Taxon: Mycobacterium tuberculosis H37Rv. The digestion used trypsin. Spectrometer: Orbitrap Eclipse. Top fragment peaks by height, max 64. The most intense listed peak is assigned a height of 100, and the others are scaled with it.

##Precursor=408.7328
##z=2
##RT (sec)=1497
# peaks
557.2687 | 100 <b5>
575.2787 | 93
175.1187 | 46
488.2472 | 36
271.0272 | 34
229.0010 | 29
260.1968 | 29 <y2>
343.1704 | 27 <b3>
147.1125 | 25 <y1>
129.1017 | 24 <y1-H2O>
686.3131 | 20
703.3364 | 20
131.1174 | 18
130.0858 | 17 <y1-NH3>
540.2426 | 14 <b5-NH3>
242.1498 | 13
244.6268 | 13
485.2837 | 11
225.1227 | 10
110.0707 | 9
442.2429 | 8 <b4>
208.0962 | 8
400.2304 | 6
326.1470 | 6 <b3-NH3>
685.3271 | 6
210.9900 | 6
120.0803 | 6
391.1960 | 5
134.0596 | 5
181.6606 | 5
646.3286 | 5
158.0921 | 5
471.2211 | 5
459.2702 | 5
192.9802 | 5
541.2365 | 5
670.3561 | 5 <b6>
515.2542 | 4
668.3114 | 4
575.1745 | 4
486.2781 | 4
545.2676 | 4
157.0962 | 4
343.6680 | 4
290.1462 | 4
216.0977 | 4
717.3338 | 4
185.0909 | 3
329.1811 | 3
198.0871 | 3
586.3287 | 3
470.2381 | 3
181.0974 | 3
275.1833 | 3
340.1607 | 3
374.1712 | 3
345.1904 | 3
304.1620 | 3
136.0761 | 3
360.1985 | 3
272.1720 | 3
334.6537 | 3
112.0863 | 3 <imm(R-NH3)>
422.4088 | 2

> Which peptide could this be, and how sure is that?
{"RADVDIK": 0.85}

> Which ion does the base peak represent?
The m/z 557.2687 peak is b5, meaning the first 5 residues (RADVD), charge 1+.